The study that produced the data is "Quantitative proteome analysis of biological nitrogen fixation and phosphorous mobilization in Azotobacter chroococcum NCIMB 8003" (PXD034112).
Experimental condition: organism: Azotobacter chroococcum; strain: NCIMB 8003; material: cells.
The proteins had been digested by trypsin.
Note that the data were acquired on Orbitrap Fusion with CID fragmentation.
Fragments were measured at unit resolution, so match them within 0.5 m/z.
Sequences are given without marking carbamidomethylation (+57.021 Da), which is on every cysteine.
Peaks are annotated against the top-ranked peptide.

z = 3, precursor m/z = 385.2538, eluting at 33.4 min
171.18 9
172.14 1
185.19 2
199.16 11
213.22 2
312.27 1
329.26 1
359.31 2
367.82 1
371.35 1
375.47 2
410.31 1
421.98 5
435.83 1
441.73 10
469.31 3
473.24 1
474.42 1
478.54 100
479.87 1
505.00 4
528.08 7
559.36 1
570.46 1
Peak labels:
| m/z | ion |
|---|---|
| 421.98 | y9^2+ |
| 478.54 | y10^2+ |
| 528.08 | y11^2+ |
| 199.16 | b2 |
| 469.31 | y10-18^2+ |
| 171.18 | a2 |
Shortlist:
* VVLTAPGKGALK, 0.90
Modified residues: none | Calculated mass: 1152.7230 Da | Precursor mass error: +14.3 ppm | Share of listed intensity explained: 79% | Backbone bonds with an ion: 3 of 11 | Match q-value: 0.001 | Stretches of unproven order: T4-K12